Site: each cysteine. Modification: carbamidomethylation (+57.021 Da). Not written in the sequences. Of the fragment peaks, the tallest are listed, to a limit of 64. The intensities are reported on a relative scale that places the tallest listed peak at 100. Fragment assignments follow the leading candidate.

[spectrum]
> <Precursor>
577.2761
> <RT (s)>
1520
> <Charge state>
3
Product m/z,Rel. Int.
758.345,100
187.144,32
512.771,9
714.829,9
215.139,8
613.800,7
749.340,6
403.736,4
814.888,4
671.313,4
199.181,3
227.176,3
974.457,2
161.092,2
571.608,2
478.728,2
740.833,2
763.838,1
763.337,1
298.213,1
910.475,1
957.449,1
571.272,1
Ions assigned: {"403.74": "y6++", "512.77": "y7++", "613.80": "y9++", "671.31": "y10++", "714.83": "y11++", "758.35": "y12++", "814.89": "y13++", "215.14": "b2+", "749.34": "y12-H2O++", "187.14": "a2+", "571.27": "p-H2O+++", "571.61": "p-H2O+++ M+1"}
Sequence: TLSSDSDW(+31.99)RYVNVR
Probability correct: 85%
Could also be: another sequence or form (prob. 15%)
Elemental formula: C73H112N22O27
Mass error: -0.1 ppm
Bonds covered: 7 of 13
From protein: Phage tail sheath protein (FEAC_28460, A0A0D8FR14)
Position in protein: 406-419
Species: Ferrimicrobium acidiphilum

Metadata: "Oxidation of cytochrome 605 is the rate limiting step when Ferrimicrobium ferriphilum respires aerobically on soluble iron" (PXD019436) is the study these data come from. Origin (species): Ferrimicrobium acidiphilum DSM 19497. Recorded for this sample: strain: DSM 19497; material: cells. Protease for the digest: trypsin. Fragmentation was carried out by HCD, with Orbitrap Fusion as the instrument.